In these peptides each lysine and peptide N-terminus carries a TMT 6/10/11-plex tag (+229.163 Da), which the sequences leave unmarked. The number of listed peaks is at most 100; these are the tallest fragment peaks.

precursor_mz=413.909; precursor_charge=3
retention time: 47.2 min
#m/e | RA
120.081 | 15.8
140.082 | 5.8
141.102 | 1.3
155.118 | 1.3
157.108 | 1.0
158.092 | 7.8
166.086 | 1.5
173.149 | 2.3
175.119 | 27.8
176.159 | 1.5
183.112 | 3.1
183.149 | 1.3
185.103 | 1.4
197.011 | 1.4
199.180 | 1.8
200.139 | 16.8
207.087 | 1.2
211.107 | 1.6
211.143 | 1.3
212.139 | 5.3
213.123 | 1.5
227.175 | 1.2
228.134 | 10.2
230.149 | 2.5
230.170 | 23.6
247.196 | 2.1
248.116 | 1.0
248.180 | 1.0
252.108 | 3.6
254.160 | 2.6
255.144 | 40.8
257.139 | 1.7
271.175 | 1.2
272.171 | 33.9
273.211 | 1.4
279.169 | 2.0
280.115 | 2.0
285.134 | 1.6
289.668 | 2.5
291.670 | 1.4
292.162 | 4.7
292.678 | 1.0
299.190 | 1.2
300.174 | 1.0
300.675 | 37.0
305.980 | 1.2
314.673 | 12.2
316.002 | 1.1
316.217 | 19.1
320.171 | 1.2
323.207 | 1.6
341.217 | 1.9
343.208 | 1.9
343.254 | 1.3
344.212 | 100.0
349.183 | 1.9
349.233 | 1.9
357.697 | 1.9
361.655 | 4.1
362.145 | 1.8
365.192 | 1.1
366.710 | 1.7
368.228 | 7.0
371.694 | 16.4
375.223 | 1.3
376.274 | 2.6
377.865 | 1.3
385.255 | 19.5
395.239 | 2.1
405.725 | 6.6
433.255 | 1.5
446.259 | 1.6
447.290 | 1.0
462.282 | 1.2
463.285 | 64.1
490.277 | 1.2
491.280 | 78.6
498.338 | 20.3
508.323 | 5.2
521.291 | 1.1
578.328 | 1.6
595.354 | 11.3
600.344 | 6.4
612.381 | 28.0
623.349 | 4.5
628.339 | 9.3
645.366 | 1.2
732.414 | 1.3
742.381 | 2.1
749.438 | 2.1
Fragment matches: y1 = 175.119 | y2 = 272.171 | y3 = 385.255 | y4 = 498.338 | y5 = 612.381 | y6 = 749.438 | y6 2+ = 375.223 | b1 = 344.212 | b2 = 491.280 | b3 = 628.339 | b3 2+ = 314.673 | b4 = 742.381 | b4 2+ = 371.694 | y1-H2O = 157.108 | y1-NH3 = 158.092 | y2-H2O = 254.160 | y2-NH3 = 255.144 | y3-NH3 = 368.228 | y5-NH3 = 595.354 | y6-NH3 = 732.414 | y6-NH3 2+ = 366.710 | a1 = 316.217 | a2 = 463.285 | a3 = 600.344 | int. LP-CO = 183.149 | int. IL-CO = 199.180 | int. NI-CO = 200.139 | int. LP = 211.143 | int. IL = 227.175 | int. NI = 228.134 | int. HN = 252.108 | int. FH-CO = 257.139 | int. FH = 285.134 | int. NIL = 341.217 | int. HNI = 365.192 | Imm-F = 120.081 | whole tag = 230.170
Possible sequences:
1. NFHNILPR - confident, 99%
Mods: only the fixed ones | Elemental formula: C54[13C]4H91N16[15N]O13 | Theoretical neutral mass: 1238.7087 Da | Share of listed intensity explained: 81% | Taxon: Drosophila melanogaster | Neutral mass: 1238.705 Da | Order not fixed by the main ion series: none

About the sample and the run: Sample from Drosophila melanogaster. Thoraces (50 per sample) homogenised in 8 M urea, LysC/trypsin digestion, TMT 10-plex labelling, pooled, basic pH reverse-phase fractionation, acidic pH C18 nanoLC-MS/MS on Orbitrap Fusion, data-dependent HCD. Conditions of this sample: run type: fraction series; strain: w1118; material: thorax (skeletal muscle), male; mixed conditions: age 1 week and 8 weeks; fraction: 5. The sample was digested using trypsin. Precursors were fragmented using HCD; instrument: Orbitrap Fusion.